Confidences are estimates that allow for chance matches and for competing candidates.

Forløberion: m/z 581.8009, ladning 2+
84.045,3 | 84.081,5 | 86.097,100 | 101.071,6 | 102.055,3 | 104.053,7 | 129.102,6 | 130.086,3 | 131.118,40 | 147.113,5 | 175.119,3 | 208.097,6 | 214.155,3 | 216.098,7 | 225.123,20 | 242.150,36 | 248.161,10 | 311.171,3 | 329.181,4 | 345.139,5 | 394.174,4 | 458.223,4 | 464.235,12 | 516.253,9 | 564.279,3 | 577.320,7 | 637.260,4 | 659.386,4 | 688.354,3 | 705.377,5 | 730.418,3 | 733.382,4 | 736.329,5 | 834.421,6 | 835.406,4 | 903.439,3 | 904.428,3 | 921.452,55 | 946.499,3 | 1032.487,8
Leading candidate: LQSEQLSETK
Probability: 0.99
Chemical formula: C48H83N13O20; Monoisotopic mass: 1161.5877 Da; Bonds covered: 7 of 9; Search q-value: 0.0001; Protein match: Ankyrin repeat protein 1 (GL50803_009720, A8B5M0); Position in protein: 456-465; Organism: Giardia intestinalis; Precursor neutral mass: 1161.587 Da
Ion assignments: y1 (147.113) | y2 (248.161) | y4 (464.235) | y5 (577.320) | y6 (705.377) | y7 (834.421) | y8 (921.452) | b2 (242.150) | b3 (329.181) | b4 (458.223) | y1-H2O (129.102) | y1-NH3 (130.086) | y6-NH3 (688.354) | y8-H2O (903.439) | y8-NH3 (904.428) | y9-NH3 (1032.487) | y9-H2O^2 (516.253) | b2-NH3 (225.123) | b3-H2O (311.171) | a2 (214.155) | int. QS (216.098) | int. QSE (345.139) | imm. E-H2O (84.045) | imm. K-NH3 (84.081) | imm. L/I (86.097) | imm. Q (101.071) | imm. E (102.055)

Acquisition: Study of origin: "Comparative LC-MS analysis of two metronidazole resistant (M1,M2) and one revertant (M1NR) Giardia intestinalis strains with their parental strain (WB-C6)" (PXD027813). Source species: Giardia lamblia ATCC 50803. Recorded for this sample: material: trophozoite cells; medium: TYI-S-33; strain: WB-C6; genotype: parental, metronidazole sensitive. The digesting enzyme was trypsin. The instrument was Q Exactive Plus, and the fragmentation method was HCD.